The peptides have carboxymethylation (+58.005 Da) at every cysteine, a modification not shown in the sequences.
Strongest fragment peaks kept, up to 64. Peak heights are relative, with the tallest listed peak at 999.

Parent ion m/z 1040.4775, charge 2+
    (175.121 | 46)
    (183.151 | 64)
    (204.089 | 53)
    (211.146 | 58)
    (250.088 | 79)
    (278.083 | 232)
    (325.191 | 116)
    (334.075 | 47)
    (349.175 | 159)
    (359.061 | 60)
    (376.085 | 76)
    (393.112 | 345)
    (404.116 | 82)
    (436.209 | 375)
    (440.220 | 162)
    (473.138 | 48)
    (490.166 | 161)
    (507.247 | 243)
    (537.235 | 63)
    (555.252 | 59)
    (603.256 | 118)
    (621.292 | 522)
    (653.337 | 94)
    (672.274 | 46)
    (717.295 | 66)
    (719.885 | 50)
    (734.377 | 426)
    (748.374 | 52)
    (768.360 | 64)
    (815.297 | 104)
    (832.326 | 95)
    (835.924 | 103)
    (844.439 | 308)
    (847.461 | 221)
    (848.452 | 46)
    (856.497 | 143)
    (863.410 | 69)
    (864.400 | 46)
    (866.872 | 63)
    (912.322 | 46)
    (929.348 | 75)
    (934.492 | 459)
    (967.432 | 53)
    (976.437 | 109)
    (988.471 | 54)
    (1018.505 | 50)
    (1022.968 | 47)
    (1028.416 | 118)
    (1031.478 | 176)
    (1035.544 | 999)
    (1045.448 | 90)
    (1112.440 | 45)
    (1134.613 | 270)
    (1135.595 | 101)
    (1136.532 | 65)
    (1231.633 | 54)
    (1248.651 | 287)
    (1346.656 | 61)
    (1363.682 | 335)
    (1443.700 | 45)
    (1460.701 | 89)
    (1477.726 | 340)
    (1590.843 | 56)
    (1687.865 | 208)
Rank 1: NM(diox)DPLNDNVTSLLNASSDK, good, 85%
PTMs: dioxidation on M2
Mass error: -1.0 ppm
Bond coverage: 15 of 18
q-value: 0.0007
Stretches of unproven order: N1-M2, S17-K19
Ions assigned:
| m/z | ion |
|---|---|
| 183.151 | internal PL-CO |
| 211.146 | internal PL |
| 250.088 | a2 |
| 278.083 | b2 |
| 325.191 | internal PLN |
| 349.175 | y3 |
| 376.085 | b3-NH3 |
| 393.112 | b3 |
| 436.209 | y4 |
| 440.220 | internal DPLN |
| 473.138 | b4-NH3 |
| 490.166 | b4 |
| 507.247 | y5 |
| 603.256 | b5 |
| 621.292 | y6 |
| 653.337 | internal PLNDNV |
| 717.295 | b6 |
| 734.377 | y7 |
| 815.297 | b7-NH3 |
| 832.326 | b7 |
| 835.924 | y16-NH3^2 |
| 844.439 | y16^2 |
| 847.461 | y8 |
| 929.348 | b8-NH3 |
| 934.492 | y9 |
| 1028.416 | b9-NH3 |
| 1031.478 | prec-H2O^2 |
| 1035.544 | y10 |
| 1134.613 | y11 |
| 1231.633 | y12-NH3 |
| 1248.651 | y12 |
| 1346.656 | y13-NH3 |
| 1363.682 | y13 |
| 1460.701 | y14-NH3 |
| 1477.726 | y14 |
| 1687.865 | y16 |

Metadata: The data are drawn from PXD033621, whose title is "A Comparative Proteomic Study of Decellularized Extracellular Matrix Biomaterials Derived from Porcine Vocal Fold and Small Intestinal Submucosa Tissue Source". Species: Sus scrofa. Sample conditions: material: small intestinal submucosa; treatment: decellularized (commercial). For digestion, trypsin was used. The spectra were recorded on Orbitrap Fusion.